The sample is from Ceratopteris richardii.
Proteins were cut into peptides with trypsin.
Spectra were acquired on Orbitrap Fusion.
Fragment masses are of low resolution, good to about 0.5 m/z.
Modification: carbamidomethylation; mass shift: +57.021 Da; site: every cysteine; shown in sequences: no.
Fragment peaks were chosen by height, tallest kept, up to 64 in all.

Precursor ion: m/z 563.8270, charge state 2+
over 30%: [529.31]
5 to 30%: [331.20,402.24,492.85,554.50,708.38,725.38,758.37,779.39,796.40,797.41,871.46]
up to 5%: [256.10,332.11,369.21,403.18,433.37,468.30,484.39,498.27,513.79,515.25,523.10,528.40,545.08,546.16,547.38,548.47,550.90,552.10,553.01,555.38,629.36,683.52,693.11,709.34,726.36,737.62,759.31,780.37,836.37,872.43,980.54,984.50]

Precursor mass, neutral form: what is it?
1125.639 Da; that is (m/z − 1.00728) times 2.

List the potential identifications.
1. AAILENLAPSK - 0.99

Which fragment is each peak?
{"y3 +PSK": 331.20, "y4 +A": 402.24, "y6 +NL": 629.36, "y7 +E": 758.37, "y8 +L": 871.46, "y9^2 +I": 492.85, "y10^2 +A": 528.40, "b3 +AAI": 256.10, "b7": 725.38, "b8 +A": 796.40, "b10 +PS": 980.54, "b7-NH3": 708.38, "b8-NH3": 779.39, "y4 13C": 403.18, "b7-NH3 13C": 709.34, "b7 13C": 726.36, "y7 13C": 759.31, "b8-NH3 13C": 780.37, "b8 13C": 797.41, "y8 13C": 872.43}